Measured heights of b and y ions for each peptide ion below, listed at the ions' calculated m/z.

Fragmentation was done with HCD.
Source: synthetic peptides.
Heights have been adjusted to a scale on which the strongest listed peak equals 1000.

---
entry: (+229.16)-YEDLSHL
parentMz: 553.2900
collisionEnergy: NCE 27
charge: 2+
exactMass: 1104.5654
Mz: [269.161, 356.193, 393.234, 469.277, 487.743, 522.276, 584.304, 637.303, 750.387, 837.419, 974.478]
rel_int: [540, 160, 20, 190, 1000, 40, 20, 360, 210, 850, 20]
annotation: ["y2", "y3", "b1", "y4", "b6^2", "b2", "y5", "b3", "b4", "b5", "b6"]

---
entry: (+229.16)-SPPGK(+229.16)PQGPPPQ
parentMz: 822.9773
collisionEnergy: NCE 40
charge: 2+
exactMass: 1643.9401
Mz: [147.076, 244.129, 317.202, 341.182, 414.255, 438.235, 495.256, 511.824, 568.329, 575.853, 604.364, 616.353, 652.890, 664.880, 701.416, 720.367, 925.587, 1077.625, 1134.647, 1150.698, 1207.720, 1231.700, 1328.752]
rel_int: [70, 460, 670, 1000, 30, 400, 100, 20, 60, 310, 670, 30, 140, 110, 20, 200, 140, 20, 30, 50, 30, 50, 80]
annotation: ["y1", "y2", "b1", "y3", "b2", "y4", "y5", "b6^2", "b4", "b7^2", "b8^2", "y10^2", "b9^2", "y11^2", "b10^2", "y7", "b5", "y8", "y9", "b7", "b8", "y10", "y11"]

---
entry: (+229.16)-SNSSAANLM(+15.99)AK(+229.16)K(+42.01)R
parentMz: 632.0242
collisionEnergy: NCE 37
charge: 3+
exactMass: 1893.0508
Mz: [175.119, 317.202, 345.224, 351.745, 387.263, 431.245, 460.781, 517.323, 518.277, 645.382, 676.346, 688.898, 702.482, 732.414, 747.383, 775.424, 789.435, 860.477, 861.426, 920.555, 974.510]
rel_int: [1000, 410, 160, 130, 390, 210, 50, 30, 220, 40, 820, 90, 110, 70, 650, 110, 90, 240, 880, 50, 170]
annotation: ["y1", "b1", "y2", "y3^2", "y4^2", "b2", "y5^2", "y6^2", "b3", "y9^2", "b5", "y10^2", "y3", "y11^2", "b6", "b11^2", "y12^2", "b12^2", "b7", "y5", "b8"]

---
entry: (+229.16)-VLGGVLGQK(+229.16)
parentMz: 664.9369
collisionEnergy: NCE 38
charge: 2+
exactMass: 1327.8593
Mz: [329.239, 376.276, 442.323, 499.344, 504.334, 556.366, 561.356, 655.434, 674.440, 768.518, 773.508, 825.540, 830.530, 887.551, 953.598, 1000.635]
rel_int: [1000, 370, 420, 160, 130, 270, 530, 390, 420, 210, 60, 80, 120, 370, 80, 430]
annotation: ["b1", "y1", "b2", "b3", "y2", "b4", "y3", "b5", "y4", "b6", "y5", "b7", "y6", "y7", "b8", "y8"]

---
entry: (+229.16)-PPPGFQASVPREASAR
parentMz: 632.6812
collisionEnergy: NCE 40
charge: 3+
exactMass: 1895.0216
Mz: [175.119, 246.156, 327.223, 333.188, 393.714, 404.225, 424.276, 443.249, 486.765, 522.283, 533.268, 578.350, 586.313, 659.847, 688.357, 725.418, 736.884, 782.428, 785.410, 786.422, 825.944, 853.477, 861.462, 924.514, 1011.546, 1043.559, 1110.615, 1171.618, 1318.686, 1375.708, 1472.760, 1569.813]
rel_int: [990, 60, 160, 40, 150, 280, 70, 40, 40, 50, 180, 910, 50, 70, 60, 490, 480, 50, 1000, 530, 120, 210, 240, 90, 180, 80, 90, 50, 60, 40, 110, 190]
annotation: ["y1", "y2", "b1", "y3", "y7^2", "y4", "b2", "y8^2", "y9^2", "y10^2", "y5", "b4", "y11^2", "y12^2", "y13^2", "b5", "y14^2", "b13^2", "y15^2", "y7", "b14^2", "b6", "b15^2", "b7", "b8", "y10", "b9", "y11", "y12", "y13", "y14", "y15"]

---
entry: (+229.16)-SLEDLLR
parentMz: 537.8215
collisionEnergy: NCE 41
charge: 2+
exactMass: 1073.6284
Mz: [175.119, 288.203, 317.202, 401.287, 430.286, 516.314, 559.329, 645.357, 674.356, 758.441, 787.440]
rel_int: [580, 40, 120, 450, 100, 100, 130, 40, 1000, 50, 200]
annotation: ["y1", "y2", "b1", "y3", "b2", "y4", "b3", "y5", "b4", "y6", "b5"]

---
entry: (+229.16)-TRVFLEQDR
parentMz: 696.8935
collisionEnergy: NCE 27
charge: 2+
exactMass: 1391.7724
Mz: [175.119, 290.146, 331.218, 367.232, 418.204, 423.774, 487.319, 488.295, 531.788, 547.247, 552.324, 586.387, 609.838, 660.331, 733.456, 807.400, 846.540, 906.468, 975.582, 1062.569, 1103.641, 1218.668]
rel_int: [1000, 40, 30, 10, 210, 10, 70, 70, 20, 20, 40, 20, 340, 30, 20, 80, 30, 140, 220, 20, 30, 780]
annotation: ["y1", "y2", "b1", "b4^2", "y3", "b5^2", "b2", "b6^2", "y8^2", "y4", "b7^2", "b3", "b8^2", "y5", "b4", "y6", "b5", "y7", "b6", "y8", "b7", "b8"]

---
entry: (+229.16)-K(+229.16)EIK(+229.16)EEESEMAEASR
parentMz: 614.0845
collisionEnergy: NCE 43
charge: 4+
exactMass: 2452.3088
Mz: [175.119, 262.151, 294.218, 333.188, 358.739, 396.276, 415.281, 439.290, 462.231, 482.304, 525.318, 533.268, 554.329, 597.343, 641.023, 664.308, 664.702, 716.471, 722.953, 760.406, 787.474, 793.351, 830.990, 880.383, 895.511, 1009.425, 1138.468, 1267.511]
rel_int: [1000, 100, 160, 440, 330, 40, 80, 60, 180, 170, 210, 340, 160, 530, 140, 290, 80, 100, 60, 60, 60, 100, 90, 200, 280, 100, 120, 60]
annotation: ["y1", "y2", "b1^2", "y3", "b2^2", "b4^3", "b3^2", "b5^3", "y4", "b6^3", "b7^3", "y5", "b8^3", "b9^3", "b10^3", "y6", "b11^3", "b2", "b6^2", "b14^3", "b7^2", "y7", "b8^2", "y8", "b9^2", "y9", "y10", "y11"]

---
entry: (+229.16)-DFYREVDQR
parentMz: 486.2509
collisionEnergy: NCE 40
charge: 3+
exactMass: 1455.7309
Mz: [175.119, 303.178, 345.197, 406.219, 418.204, 470.740, 492.266, 517.273, 520.274, 556.778, 577.788, 641.817, 646.315, 655.329]
rel_int: [190, 1000, 260, 90, 40, 80, 200, 30, 40, 20, 190, 10, 40, 50]
annotation: ["y1", "y2", "b1", "b4^2", "y3", "b5^2", "b2", "y4", "b6^2", "y8^2", "b7^2", "b8^2", "y5", "b3"]

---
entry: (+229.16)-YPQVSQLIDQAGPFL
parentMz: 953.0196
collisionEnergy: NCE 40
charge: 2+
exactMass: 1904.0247
Mz: [132.102, 279.170, 376.223, 393.234, 433.245, 490.286, 618.345, 717.413, 804.445, 932.504, 1045.588, 1158.672, 1273.699, 1401.758]
rel_int: [40, 400, 360, 1000, 90, 110, 950, 600, 350, 820, 450, 120, 200, 100]
annotation: ["y1", "y2", "y3", "b1", "y4", "b2", "b3", "b4", "b5", "b6", "b7", "b8", "b9", "b10"]

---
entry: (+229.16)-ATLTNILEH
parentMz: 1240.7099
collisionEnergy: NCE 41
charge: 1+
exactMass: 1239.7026
Mz: [156.077, 301.207, 402.255, 515.339, 616.387, 730.430, 843.514]
rel_int: [300, 620, 820, 500, 710, 1000, 140]
annotation: ["y1", "b1", "b2", "b3", "b4", "b5", "b6"]

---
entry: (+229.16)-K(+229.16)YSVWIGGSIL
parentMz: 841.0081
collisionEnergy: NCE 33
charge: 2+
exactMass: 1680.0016
Mz: [245.186, 446.261, 559.345, 561.839, 587.428, 618.381, 646.892, 675.403, 718.919, 750.491, 775.461, 837.523, 936.592, 1122.671, 1235.755, 1349.798, 1436.830]
rel_int: [80, 20, 30, 560, 70, 560, 280, 380, 1000, 20, 270, 70, 170, 120, 80, 30, 40]
annotation: ["y2", "y5", "y6", "b5^2", "b1", "b6^2", "b7^2", "b8^2", "b9^2", "b2", "b10^2", "b3", "b4", "b5", "b6", "b8", "b9"]

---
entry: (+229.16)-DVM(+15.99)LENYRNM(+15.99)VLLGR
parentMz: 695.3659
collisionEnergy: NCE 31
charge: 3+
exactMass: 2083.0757
Mz: [175.119, 345.197, 626.335, 870.437]
rel_int: [1000, 500, 1000, 500]
annotation: ["y1", "b1", "y10^2", "b12^2"]